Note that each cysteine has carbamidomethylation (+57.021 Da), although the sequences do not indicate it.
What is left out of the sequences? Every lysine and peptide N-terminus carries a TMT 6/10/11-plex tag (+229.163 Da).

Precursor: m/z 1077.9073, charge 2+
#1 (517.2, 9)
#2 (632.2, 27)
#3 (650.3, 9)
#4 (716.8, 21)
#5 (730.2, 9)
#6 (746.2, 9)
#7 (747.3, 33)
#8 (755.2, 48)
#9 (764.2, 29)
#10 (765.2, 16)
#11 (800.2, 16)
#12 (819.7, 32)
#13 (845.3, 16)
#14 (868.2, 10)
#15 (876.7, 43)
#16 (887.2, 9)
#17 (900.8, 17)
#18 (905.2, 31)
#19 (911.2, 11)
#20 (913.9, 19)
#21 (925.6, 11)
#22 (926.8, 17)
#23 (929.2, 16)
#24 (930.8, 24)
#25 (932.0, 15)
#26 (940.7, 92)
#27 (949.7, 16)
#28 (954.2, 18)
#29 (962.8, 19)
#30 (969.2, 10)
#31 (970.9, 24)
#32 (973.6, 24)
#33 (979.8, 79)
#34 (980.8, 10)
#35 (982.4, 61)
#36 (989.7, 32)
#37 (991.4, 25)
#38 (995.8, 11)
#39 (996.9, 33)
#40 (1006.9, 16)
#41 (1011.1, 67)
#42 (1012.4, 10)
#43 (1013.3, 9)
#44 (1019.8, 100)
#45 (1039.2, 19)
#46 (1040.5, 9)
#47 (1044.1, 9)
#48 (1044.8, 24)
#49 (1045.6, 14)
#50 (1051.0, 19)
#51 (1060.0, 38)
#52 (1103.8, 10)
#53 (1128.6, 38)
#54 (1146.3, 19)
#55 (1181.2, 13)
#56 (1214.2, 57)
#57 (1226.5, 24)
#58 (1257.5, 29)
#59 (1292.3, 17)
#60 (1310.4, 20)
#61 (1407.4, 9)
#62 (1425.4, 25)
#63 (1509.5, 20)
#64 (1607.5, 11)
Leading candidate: FAS[Phospho]DDEHDEHDENGATG
Estimated confidence: 99%
Close rivals: none found
Molecular formula: C81[13C]4H121N23[15N]O40P
Theoretical neutral mass: 2153.8014 Da
Mass error: -0.6 ppm
Bonds covered: 5 of 16
Protein's organism: Homo sapiens
Observed mass: 2153.800 Da
Cleavage: one end was not made by the enzyme
Peak identities:
- y(8), 800.2
- y(9) +E, 929.2
- y(12) +EHD, 1310.4
- y(13) +D, 1425.4
- b(4), 730.2
- b(5) +D, 845.3
- b(8) +EHD, 1226.5
- b(11) +EHD, 1607.5
- b(3)-H3PO4, 517.2
- b(4)-H3PO4, 632.2
- b(5)-H3PO4, 747.3
- b(8)-H3PO4, 1128.6
- b(9)-H3PO4, 1257.5
- b(11)-H3PO4, 1509.5
- b(11)-H3PO4^2+, 755.2
- b(12)-H3PO4^2+, 819.7
- b(14)-H3PO4^2+, 905.2
- b(15)-H3PO4^2+, 940.7
- b(16)-H3PO4^2+, 991.4
- b(13)-H3PO4^2+ or b(6)-H3PO4, 876.7

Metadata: The analysed material came from Homo sapiens. Sample conditions: strain: HEK293T; material: cells; extract: phosphopeptide enrichment (Fe-NTA); fraction: 1. The digesting enzyme was trypsin. Setup: Orbitrap Fusion Lumos, CID. MS2 resolution: low (0.5 m/z tolerance).